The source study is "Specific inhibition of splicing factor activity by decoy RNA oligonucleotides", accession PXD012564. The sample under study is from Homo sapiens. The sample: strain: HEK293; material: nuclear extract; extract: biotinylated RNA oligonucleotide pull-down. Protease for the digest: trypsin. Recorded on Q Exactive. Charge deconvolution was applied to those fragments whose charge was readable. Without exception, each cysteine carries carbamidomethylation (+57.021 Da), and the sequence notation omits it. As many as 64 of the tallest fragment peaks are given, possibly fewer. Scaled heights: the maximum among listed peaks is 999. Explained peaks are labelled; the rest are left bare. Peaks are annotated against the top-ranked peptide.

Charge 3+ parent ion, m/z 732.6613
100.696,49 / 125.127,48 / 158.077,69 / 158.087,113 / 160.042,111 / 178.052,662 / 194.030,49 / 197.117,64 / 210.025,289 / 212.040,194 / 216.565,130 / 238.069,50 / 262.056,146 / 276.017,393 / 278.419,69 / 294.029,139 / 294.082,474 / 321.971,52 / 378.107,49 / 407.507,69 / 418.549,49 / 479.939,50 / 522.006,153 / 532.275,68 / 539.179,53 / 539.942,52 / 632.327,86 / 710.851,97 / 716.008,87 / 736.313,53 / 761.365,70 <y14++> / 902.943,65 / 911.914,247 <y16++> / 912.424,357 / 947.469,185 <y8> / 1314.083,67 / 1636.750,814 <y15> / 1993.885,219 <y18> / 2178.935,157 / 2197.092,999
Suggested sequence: DSGNWDTSGSELSEGELEKR
Conf.: 0.90
PTMs: none | Formula: C89H138N26O39 | Calculated mass: 2194.9614 Da | Mass error: +0.3 ppm | Bond coverage: 5 of 19 | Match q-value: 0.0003 | Source protein: Pre-mRNA-processing factor 40 homolog A (PRPF40A, O75400) | Taxon: Homo sapiens | Observed mass: 2194.962 Da | Residues the ladder does not order: D1-S2, G3-N4, T7-L12, S13-R20